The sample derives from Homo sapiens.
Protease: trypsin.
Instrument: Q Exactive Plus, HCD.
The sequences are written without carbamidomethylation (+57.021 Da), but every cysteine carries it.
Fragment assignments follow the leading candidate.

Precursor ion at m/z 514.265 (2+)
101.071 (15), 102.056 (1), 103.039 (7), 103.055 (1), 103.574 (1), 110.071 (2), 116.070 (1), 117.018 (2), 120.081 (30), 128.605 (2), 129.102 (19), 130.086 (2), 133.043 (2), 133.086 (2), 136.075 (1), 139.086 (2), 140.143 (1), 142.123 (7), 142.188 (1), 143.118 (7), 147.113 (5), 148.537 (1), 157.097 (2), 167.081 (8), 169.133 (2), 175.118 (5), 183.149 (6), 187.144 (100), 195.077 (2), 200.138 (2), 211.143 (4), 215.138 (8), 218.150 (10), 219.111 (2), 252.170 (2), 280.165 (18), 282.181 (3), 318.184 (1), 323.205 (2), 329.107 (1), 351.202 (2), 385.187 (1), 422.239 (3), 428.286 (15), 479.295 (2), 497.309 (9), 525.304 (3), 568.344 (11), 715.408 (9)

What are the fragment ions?
147.113 y1 +K
218.150 y2 +A
428.286 y4 +PL
215.138 b2 +TL
129.102 y1-H2O
130.086 y1-NH3
200.138 y2-H2O
497.309 y5-H3PO4
568.344 y6-H3PO4
715.408 y7-H3PO4
187.144 a2
183.149 int(PL-CO)
211.143 int(PL)
219.111 int(FA)
282.181 int(PLA)
120.081 F immonium

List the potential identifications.
TLFAS(+79.97)PLAK, very strong

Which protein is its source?
Nuclear envelope pore membrane protein POM 121 (POM121, Q96HA1), residues 104 to 112.

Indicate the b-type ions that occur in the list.
b2.